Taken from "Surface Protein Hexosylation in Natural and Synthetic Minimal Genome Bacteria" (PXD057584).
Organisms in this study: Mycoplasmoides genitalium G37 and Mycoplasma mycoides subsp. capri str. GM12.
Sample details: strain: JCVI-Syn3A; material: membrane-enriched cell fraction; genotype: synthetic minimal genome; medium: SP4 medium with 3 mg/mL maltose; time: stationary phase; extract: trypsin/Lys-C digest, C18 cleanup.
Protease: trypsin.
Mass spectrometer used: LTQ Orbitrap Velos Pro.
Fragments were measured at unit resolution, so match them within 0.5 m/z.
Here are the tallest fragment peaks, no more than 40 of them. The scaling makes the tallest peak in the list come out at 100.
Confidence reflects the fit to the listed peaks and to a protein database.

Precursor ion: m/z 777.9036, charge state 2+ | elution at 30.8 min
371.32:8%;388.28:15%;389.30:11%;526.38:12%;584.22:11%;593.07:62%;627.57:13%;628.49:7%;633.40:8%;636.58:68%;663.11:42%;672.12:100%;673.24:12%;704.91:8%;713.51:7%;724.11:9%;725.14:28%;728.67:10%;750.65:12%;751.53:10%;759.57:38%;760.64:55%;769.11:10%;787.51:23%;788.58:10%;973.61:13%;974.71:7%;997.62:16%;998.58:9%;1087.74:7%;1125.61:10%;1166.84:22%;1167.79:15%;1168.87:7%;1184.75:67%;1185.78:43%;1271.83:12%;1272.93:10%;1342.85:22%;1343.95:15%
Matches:
- VIASPNSVNFHNQK, 99%
Calculated monoisotopic mass: 1553.7950 Da
Bonds covered: 10 of 13
From protein: RNA 2'-O ribose methyltransferase substrate binding family protein (TS59_0556, A0AAE2EHF7)
Observed mass: 1553.793 Da
Order not shown by the fragments: S7-V8, N9-F10, N12-Q13
Labelled peaks:
| m/z | ion |
|---|---|
| 672.12 | y12++ |
| 636.58 | y11++ |
| 1184.75 | y10 |
| 593.07 | y10++ |
| 1185.78 | y10 isotope |
| 663.11 | y12-H2O++ |
| 787.51 | y6 |
| 1166.84 | b11 |
| 1342.85 | y12 |
| 1343.95 | y12 isotope |
| 1167.79 | b11 isotope |
| 973.61 | y8 |
| 627.57 | y11-H2O++ |
| 750.65 | b8-H2O |
| 526.38 | y4 |
| 1271.83 | y11 |
| 1272.93 | y11 isotope |
| 788.58 | y6 isotope |
| 728.67 | y13++ |
| 769.11 | prec-H2O++ |
| 704.91 | b13++ |
| 1087.74 | y9 |
| 974.71 | y8 isotope |